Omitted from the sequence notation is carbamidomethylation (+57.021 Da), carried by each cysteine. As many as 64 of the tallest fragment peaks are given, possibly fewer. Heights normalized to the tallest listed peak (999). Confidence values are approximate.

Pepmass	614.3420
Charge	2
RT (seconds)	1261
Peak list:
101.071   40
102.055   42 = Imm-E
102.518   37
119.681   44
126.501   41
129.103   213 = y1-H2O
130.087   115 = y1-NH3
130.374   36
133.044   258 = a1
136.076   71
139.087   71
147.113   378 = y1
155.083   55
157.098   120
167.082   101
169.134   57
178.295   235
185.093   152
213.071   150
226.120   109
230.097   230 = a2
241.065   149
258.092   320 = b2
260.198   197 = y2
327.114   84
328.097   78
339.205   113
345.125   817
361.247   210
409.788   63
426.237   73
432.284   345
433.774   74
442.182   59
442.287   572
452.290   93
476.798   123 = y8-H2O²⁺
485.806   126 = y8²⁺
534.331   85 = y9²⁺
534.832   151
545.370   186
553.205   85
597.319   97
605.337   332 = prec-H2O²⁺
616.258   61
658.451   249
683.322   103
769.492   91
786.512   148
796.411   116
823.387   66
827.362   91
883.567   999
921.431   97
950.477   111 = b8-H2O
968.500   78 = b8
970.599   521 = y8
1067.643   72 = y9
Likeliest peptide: CPLKDPKELK (confidence 0.90)
Elemental formula: C54H94N14O16S | Share of listed intensity explained: 33% | Cleavages seen: 4 of 9 | Protein: PiggyBac transposable element-derived protein 2 (PGBD2, Q6P3X8) | Position in protein: 382-391 | Species: Homo sapiens

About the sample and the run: Source organism: Homo sapiens. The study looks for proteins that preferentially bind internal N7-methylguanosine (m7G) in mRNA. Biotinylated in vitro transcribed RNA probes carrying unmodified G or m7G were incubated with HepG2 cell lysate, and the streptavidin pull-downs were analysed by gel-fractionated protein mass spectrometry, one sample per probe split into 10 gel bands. Recorded for this sample: strain: HepG2; material: cell lysate; extract: biotinylated RNA probe streptavidin pull-down; fraction: gel band 10. The protease here was trypsin. Instrument used: Orbitrap Fusion Lumos.